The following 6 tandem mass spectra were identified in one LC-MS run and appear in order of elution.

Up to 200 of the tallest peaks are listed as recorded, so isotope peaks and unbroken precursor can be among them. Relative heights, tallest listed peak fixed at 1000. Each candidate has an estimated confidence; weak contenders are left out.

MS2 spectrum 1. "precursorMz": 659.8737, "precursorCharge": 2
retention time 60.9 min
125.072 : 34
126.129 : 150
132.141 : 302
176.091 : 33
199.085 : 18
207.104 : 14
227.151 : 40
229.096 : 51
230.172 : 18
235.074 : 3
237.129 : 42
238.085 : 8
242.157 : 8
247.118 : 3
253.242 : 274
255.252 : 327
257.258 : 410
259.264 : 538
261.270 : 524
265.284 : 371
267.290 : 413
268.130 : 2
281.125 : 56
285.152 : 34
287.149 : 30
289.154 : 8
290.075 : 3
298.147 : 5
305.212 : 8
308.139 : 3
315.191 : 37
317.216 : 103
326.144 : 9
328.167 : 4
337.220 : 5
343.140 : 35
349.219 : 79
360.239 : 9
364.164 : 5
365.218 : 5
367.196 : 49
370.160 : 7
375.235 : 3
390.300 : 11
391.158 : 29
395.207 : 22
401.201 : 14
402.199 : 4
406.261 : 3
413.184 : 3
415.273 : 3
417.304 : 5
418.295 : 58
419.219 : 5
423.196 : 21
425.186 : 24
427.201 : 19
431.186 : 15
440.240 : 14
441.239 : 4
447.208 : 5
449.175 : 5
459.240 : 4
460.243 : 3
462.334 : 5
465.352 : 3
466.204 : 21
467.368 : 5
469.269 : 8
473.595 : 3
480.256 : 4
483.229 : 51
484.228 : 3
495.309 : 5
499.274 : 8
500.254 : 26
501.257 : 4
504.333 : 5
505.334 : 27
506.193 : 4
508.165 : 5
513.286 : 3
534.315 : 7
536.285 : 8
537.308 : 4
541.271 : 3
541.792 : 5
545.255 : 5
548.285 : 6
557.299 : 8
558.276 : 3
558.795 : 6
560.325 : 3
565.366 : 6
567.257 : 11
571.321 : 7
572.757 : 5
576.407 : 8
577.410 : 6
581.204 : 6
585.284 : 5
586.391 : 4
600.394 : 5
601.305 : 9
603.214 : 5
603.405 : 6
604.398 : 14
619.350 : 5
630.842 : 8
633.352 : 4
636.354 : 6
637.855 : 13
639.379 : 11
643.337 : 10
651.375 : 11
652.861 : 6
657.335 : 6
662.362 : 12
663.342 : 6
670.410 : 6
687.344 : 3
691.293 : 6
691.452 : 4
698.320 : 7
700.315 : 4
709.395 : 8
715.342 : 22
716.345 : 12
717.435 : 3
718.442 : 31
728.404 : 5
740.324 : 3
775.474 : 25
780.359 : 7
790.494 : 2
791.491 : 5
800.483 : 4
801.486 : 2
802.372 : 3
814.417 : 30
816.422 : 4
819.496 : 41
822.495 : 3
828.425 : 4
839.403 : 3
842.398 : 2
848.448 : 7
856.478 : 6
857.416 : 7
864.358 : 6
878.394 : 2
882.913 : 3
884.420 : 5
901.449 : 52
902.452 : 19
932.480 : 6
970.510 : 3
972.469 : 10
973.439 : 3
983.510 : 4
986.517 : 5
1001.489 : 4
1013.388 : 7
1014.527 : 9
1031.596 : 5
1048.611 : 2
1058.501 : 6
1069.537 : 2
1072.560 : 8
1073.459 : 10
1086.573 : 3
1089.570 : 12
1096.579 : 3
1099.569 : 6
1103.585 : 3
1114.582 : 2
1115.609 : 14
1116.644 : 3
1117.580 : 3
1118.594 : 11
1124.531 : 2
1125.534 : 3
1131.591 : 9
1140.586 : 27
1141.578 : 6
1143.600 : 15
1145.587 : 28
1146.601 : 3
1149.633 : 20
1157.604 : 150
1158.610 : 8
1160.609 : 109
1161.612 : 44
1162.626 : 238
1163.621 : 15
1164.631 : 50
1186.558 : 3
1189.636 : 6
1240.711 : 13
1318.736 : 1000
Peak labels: 500.254: y4, 601.305: y5 +T, 715.342: y6 +N, 814.417: y7 +V, 901.449: y8 +S, 418.295: b1 +[+304.2071]-L, 505.334: b2 +S, 604.398: b3 +V, 718.442: b4 +N, 819.496: b5 +T, 483.229: y4-NH3, 698.320: y6-NH3, 884.420: y8-NH3, 586.391: b3-H2O, 390.300: a1, 576.407: a3, 791.491: a5, 1318.736: precursor, 305.212: intact tag, 126.129: reporter ion, 132.141: reporter ion, 484.228: y4-NH3 M+1, 501.257: y4 M+1, 577.410: a3 M+1, 716.345: y6 M+1, 902.452: y8 M+1
Proposed sequence: [+304.2071]-LSVNTPNNR
Probability correct: 0.90
Not ruled out: none close
Modifications: a TMTpro tag on the N-terminus | Calculated mass: 1317.7326 Da | Bond coverage: 5 of 8 | Stretches of unproven order: P6-R9

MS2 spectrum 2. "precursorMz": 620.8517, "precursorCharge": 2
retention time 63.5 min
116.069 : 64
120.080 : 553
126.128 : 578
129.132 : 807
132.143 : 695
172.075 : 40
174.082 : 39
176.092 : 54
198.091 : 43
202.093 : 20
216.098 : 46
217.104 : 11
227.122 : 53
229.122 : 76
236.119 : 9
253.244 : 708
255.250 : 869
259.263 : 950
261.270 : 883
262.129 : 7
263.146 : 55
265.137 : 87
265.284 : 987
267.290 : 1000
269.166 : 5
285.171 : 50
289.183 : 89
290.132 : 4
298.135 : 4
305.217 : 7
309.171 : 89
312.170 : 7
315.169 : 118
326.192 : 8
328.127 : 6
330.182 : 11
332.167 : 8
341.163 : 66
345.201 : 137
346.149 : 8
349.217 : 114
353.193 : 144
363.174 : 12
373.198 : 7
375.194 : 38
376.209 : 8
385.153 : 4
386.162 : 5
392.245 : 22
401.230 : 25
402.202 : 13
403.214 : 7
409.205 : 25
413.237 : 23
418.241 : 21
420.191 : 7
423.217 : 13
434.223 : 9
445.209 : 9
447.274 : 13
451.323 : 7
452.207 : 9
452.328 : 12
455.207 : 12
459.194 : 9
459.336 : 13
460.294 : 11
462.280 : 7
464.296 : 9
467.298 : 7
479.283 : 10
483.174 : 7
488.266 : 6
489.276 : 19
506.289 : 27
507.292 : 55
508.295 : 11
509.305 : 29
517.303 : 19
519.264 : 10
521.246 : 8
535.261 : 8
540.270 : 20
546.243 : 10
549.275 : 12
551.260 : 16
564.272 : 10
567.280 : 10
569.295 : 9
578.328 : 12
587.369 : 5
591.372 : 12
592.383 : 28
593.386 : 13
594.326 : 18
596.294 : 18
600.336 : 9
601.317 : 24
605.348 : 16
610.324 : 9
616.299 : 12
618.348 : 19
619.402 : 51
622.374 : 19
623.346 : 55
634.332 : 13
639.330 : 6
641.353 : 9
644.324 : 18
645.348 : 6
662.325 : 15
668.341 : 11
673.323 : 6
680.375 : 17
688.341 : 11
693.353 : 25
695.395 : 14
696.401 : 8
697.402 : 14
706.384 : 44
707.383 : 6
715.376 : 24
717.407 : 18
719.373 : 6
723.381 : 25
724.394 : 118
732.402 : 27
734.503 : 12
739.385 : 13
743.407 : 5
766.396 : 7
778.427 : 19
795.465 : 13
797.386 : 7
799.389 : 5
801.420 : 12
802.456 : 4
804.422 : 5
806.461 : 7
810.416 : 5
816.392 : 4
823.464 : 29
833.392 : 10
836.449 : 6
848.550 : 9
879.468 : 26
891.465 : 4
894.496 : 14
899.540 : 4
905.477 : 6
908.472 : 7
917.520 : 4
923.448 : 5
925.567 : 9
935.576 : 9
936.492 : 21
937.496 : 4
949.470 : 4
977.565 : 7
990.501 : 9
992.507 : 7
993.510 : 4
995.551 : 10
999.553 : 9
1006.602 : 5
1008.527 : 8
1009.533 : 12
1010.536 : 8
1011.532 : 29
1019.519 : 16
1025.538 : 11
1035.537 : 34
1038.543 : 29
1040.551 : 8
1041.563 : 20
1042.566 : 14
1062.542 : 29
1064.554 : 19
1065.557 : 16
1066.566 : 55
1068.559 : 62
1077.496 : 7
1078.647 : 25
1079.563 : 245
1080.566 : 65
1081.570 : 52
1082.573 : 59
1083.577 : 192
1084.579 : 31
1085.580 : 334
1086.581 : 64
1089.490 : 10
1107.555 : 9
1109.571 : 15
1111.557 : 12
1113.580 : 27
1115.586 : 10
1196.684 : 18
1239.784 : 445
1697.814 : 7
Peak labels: 418.241: y4, 517.303: y5 +V, 618.348: y6 +T, 732.402: y7 +N, 879.468: y8 +F, 509.305: b2 +[+304.2071]-GF, 623.346: b3 +N, 724.394: b4 +T, 823.464: b5 +V, 894.496: b6 +A, 995.551: b7 +T, 1066.566: b8 +A, 330.182: y3-NH3, 600.336: y6-H2O, 715.376: y7-NH3, 706.384: b4-H2O, 696.401: a4, 795.465: a5, 120.080: imm. F, 126.128: reporter ion, 129.132: reporter ion, 132.143: reporter ion, 707.383: b4-H2O M+1
Proposed sequence: [+304.2071]-GFNTVATAR
Probability correct: 0.90
Not ruled out: none close
Modifications: a TMTpro tag on the N-terminus | Calculated mass: 1239.6896 Da | Bond coverage: 8 of 8 | Stretches of unproven order: none

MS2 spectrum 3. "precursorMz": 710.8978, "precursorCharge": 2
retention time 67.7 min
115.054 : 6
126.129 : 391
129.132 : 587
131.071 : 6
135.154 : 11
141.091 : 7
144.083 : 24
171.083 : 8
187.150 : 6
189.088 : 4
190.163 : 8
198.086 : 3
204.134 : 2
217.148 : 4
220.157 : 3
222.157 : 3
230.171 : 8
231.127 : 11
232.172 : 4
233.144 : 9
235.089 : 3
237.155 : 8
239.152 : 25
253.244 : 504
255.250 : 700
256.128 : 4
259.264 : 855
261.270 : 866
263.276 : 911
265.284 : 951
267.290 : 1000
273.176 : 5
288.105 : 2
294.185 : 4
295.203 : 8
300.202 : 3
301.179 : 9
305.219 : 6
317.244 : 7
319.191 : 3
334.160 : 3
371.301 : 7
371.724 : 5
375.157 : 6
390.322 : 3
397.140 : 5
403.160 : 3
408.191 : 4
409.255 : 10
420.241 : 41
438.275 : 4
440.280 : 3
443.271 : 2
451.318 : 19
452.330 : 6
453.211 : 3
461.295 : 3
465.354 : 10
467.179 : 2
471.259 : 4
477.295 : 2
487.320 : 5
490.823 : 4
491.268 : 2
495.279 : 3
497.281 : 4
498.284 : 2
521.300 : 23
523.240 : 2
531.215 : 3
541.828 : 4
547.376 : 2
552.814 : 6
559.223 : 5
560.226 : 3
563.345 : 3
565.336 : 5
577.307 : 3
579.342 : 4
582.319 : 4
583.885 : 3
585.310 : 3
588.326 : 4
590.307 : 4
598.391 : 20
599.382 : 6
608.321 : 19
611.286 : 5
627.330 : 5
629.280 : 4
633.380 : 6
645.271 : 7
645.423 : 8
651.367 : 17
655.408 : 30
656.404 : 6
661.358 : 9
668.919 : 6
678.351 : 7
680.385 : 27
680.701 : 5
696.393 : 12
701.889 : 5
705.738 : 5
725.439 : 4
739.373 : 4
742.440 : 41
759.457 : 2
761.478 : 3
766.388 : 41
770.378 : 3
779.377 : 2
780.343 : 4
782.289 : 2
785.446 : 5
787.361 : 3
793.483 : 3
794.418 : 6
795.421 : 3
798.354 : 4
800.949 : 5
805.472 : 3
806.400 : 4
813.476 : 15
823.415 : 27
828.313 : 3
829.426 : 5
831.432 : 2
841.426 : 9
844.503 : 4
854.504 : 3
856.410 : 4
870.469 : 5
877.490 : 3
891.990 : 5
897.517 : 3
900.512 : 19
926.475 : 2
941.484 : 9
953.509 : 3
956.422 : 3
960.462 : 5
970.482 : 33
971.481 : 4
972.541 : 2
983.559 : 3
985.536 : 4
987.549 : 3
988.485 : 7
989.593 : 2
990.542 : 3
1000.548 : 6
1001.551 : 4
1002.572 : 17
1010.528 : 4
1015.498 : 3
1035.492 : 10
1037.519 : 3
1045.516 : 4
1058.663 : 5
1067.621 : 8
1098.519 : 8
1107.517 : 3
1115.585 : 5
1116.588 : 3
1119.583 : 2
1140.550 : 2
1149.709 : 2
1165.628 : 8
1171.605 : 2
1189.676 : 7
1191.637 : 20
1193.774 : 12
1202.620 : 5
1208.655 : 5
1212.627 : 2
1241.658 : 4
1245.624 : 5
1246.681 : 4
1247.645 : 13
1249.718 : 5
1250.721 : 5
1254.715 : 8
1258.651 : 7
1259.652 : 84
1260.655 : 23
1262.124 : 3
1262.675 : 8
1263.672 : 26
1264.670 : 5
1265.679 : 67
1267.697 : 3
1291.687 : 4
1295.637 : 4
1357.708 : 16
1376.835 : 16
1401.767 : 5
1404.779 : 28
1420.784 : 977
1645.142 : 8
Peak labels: 451.318: y1 +K[+304.2071], 598.391: y2 +F, 655.408: y3 +G, 742.440: y4 +S, 371.724: y4++, 813.476: y5 +A, 900.512: y6 +S, 420.241: b1 +[+304.2071]-D, 608.321: b3 +TS, 766.388: b5 +AS, 823.415: b6 +G, 970.482: b7 +F, 983.559: y7-H2O, 590.307: b3-H2O, 795.421: a6, 701.889: precursor-H2O++, 1420.784: precursor, 126.129: reporter ion, 129.132: reporter ion, 135.154: reporter ion, 971.481: b7 M+1
Proposed sequence: [+304.2071]-DTSASGFK[+304.2071]
Probability correct: 0.90
Not ruled out: none close
Modifications: a TMTpro tag on the N-terminus and a TMTpro tag on K8 | Calculated mass: 1419.7855 Da | Bond coverage: 7 of 7 | Stretches of unproven order: none

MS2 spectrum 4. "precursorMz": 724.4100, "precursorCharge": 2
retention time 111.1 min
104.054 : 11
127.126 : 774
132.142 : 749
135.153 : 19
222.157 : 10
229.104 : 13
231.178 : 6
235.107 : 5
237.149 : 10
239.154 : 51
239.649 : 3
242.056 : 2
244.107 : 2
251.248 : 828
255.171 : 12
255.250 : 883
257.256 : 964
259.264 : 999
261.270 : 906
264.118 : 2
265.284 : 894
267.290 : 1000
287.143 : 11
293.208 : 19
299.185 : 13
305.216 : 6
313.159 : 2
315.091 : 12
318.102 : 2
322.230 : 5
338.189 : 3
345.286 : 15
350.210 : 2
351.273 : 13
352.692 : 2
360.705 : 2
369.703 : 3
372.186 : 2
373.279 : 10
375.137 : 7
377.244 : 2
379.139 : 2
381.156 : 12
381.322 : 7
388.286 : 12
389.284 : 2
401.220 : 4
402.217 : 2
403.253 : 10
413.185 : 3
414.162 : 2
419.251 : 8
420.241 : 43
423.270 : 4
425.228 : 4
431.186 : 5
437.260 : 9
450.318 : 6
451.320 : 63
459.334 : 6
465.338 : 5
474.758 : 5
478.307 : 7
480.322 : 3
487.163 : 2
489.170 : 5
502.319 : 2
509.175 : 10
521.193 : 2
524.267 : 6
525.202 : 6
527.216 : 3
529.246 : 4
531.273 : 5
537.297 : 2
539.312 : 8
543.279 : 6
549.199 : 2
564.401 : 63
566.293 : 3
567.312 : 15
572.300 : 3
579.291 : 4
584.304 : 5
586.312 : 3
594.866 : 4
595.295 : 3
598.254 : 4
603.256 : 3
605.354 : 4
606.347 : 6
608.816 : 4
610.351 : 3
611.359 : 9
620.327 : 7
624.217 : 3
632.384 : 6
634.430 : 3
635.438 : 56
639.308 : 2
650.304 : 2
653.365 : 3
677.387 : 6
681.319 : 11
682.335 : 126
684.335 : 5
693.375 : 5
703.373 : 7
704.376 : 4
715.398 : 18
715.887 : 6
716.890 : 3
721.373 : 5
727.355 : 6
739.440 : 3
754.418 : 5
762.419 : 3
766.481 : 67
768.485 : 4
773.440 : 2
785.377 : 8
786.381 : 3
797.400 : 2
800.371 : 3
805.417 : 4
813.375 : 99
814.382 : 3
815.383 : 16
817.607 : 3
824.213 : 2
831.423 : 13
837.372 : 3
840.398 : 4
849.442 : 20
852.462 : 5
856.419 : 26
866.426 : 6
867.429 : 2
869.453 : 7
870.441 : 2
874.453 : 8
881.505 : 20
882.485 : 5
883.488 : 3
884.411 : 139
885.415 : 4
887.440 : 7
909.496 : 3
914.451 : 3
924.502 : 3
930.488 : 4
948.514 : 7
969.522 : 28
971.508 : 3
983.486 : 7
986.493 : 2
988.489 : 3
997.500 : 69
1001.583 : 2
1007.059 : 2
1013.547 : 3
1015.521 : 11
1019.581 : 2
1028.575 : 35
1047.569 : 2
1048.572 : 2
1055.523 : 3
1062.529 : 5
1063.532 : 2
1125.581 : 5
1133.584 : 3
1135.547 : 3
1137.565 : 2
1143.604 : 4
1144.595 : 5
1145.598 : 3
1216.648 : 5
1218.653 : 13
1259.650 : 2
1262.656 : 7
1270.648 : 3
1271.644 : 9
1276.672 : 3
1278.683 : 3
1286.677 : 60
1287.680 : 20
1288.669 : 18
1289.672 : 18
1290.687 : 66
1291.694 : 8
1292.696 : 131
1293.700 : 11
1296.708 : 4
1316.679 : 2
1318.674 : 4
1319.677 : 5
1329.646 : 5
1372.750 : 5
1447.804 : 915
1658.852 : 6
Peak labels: 451.320: y1 +K[+304.2071], 564.401: y2 +L, 635.438: y3 +A, 766.481: y4 +M, 881.505: y5 +D, 1028.575: y6 +F, 420.241: b1 +[+304.2071]-D, 567.312: b2 +F, 682.335: b3 +D, 813.375: b4 +M, 884.411: b5 +A, 997.500: b6 +L, 539.312: a2, 785.377: a4, 856.419: a5, 715.398: precursor-H2O++, 715.887: precursor-NH3++, 1447.804: precursor, 104.054: imm. M, 305.216: intact tag, 127.126: reporter ion, 132.142: reporter ion, 135.153: reporter ion, 786.381: a4 M+1, 814.382: b4 M+1, 885.415: b5 M+1
Proposed sequence: [+304.2071]-DFDMALK[+304.2071]
Probability correct: 0.90
Not ruled out: none close
Modifications: a TMTpro tag on the N-terminus and a TMTpro tag on K7 | Calculated mass: 1446.8038 Da | Bond coverage: 6 of 6 | Stretches of unproven order: none

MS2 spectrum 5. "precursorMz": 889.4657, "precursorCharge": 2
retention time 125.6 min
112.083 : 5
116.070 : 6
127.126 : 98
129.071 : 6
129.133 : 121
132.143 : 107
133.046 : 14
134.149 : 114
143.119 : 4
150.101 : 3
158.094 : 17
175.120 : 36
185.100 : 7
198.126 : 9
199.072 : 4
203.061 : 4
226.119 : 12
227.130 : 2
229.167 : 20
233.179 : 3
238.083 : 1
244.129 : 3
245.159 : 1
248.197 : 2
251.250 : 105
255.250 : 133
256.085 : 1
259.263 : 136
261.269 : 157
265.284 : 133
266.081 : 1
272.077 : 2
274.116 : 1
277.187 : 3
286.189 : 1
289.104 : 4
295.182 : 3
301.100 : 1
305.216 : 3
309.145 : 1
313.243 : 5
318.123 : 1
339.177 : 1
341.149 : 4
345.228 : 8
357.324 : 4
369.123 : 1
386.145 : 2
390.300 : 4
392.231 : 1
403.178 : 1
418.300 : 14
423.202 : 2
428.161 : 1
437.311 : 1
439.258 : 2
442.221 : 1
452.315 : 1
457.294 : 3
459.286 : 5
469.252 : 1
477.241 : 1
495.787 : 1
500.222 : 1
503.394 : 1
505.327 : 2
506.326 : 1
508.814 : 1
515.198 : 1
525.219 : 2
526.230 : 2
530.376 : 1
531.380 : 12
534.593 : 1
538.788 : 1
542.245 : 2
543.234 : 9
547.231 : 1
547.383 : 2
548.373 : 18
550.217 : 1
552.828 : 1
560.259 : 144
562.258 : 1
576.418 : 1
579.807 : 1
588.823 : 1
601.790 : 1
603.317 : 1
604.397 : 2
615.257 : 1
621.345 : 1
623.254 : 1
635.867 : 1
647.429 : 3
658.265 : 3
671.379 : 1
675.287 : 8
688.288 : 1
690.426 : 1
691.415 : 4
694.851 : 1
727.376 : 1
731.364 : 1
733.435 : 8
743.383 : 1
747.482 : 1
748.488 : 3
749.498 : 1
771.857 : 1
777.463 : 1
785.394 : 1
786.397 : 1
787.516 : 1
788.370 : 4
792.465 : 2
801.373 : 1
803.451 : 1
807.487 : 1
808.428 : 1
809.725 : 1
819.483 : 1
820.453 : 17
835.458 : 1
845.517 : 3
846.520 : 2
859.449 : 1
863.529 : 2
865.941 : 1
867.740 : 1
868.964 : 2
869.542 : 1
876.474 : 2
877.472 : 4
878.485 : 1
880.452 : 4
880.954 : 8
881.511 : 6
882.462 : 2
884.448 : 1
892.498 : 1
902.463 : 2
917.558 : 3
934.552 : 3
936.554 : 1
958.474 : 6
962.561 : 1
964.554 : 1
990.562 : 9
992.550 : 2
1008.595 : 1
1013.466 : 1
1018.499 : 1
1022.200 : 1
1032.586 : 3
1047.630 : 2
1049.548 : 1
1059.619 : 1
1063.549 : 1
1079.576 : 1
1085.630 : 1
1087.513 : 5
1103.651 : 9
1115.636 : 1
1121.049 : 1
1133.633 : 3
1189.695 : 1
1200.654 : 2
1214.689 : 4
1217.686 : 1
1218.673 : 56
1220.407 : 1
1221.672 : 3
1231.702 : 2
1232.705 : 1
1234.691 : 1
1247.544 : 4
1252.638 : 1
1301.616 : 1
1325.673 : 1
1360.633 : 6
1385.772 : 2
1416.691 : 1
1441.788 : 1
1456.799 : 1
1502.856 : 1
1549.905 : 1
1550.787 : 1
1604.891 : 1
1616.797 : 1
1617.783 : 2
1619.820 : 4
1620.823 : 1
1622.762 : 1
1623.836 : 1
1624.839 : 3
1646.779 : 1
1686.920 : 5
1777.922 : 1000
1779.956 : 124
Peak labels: 175.120: y1 +R, 560.259: y4 +PQC[+57.0215], 675.287: y5 +D, 788.370: y6 +L, 958.474: y8 +GL, 1087.513: y9 +E, 1247.544: y10 +C[+57.0215], 1360.633: y11 +L, 418.300: b1 +[+304.2071]-L, 531.380: b2 +L, 691.415: b3 +C[+57.0215], 820.453: b4 +E, 877.472: b5 +G, 990.562: b6 +L, 1103.651: b7 +L, 1218.673: b8 +D, 158.094: y1-NH3, 318.123: y2-NH3, 543.234: y4-NH3, 658.265: y5-NH3, 442.221: y7-H2O++, 1085.630: b7-H2O, 1200.654: b8-H2O, 390.300: a1, 503.394: a2, 792.465: a4, 962.561: a6, 880.452: precursor-H2O++, 880.954: precursor-NH3++, 1777.922: precursor, 305.216: intact tag, 127.126: reporter ion, 129.133: reporter ion, 132.143: reporter ion, 134.149: reporter ion
Proposed sequence: [+304.2071]-LLC[+57.0215]EGLLDPQC[+57.0215]R
Probability correct: 0.90
Not ruled out: none close
Modifications: a TMTpro tag on the N-terminus, carbamidomethylation on C3 and carbamidomethylation on C11 | Calculated mass: 1776.9187 Da | Bond coverage: 9 of 11 | Organism: Cricetulus griseus | Stretches of unproven order: P9-C11

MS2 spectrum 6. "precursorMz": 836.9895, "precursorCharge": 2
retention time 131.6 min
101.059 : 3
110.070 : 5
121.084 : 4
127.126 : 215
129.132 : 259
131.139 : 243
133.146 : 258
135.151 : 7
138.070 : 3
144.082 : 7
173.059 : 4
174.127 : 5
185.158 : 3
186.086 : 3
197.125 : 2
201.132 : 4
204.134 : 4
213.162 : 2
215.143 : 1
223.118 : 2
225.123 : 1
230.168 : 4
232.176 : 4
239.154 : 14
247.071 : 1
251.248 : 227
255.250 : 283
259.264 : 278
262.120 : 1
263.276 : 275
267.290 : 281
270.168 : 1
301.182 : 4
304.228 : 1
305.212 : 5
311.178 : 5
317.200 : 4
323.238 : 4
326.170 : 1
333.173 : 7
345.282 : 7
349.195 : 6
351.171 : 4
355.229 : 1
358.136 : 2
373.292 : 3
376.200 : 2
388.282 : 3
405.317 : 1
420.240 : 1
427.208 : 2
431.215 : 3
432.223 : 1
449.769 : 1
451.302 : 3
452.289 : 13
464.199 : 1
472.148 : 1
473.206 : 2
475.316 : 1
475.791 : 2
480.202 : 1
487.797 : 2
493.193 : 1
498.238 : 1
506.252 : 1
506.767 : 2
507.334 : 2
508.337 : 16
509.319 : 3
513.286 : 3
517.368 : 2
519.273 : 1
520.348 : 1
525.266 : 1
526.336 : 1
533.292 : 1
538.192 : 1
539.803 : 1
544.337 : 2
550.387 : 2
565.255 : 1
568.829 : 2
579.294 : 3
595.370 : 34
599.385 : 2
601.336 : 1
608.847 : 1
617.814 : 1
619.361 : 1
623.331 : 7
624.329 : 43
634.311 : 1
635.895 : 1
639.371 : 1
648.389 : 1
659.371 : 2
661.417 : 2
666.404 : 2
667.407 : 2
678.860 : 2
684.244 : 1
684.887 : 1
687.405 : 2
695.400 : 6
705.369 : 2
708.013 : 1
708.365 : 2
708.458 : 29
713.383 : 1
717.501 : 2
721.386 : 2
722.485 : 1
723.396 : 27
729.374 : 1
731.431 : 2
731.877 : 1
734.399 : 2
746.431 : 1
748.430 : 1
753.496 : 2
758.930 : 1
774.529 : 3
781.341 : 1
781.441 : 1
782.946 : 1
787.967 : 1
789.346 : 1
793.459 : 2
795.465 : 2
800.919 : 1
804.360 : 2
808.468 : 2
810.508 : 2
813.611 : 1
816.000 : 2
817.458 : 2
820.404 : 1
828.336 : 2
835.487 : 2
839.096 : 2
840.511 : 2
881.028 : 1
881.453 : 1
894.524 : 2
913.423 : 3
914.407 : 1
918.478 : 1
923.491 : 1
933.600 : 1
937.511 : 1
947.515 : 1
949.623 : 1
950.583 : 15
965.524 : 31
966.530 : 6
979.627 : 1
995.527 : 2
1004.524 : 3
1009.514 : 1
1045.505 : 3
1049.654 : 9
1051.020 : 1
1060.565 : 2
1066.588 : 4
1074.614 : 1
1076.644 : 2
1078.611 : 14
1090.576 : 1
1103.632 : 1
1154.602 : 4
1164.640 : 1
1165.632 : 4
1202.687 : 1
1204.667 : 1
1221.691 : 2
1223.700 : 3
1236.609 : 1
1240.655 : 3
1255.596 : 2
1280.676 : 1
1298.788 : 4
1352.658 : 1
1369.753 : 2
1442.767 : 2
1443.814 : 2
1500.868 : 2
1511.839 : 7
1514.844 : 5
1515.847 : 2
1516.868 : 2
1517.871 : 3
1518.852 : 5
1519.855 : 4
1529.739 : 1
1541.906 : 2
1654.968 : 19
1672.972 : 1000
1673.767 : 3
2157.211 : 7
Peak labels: 508.337: y2 +GK[+304.2071], 595.370: y3 +S, 708.458: y4 +I, 950.583: y6 +LE, 475.791: y6++, 1049.654: y7 +V, 1221.691: y9 +GD, 452.289: b1 +[+304.2071]-F, 624.329: b3 +GD, 723.396: b4 +V, 965.524: b6 +LE, 1078.611: b7 +I, 1165.632: b8 +S, 947.515: b6-H2O, 1204.667: b9-H2O, 695.400: a4, 1672.972: precursor, 305.212: intact tag, 127.126: reporter ion, 129.132: reporter ion, 131.139: reporter ion, 133.146: reporter ion, 135.151: reporter ion, 966.530: b6 M+1
Proposed sequence: [+304.2071]-FGDVLEISGK[+304.2071]
Probability correct: 0.90
Not ruled out: none close
Modifications: a TMTpro tag on the N-terminus and a TMTpro tag on K10 | Calculated mass: 1671.9693 Da | Bond coverage: 6 of 9 | Organism: Cricetulus griseus | Stretches of unproven order: G2-D3, L5-E6, G9-K10

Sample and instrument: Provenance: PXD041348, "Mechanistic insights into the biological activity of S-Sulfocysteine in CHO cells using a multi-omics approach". Source species: Cricetulus griseus. Recorded for this sample: run type: fraction series; strain: CHO-K1 GS; material: cells; extract: tryptic peptides, high pH reversed-phase fraction; fraction: fraction 3. Proteolytic enzyme: trypsin. Instrument of acquisition: timsTOF Pro.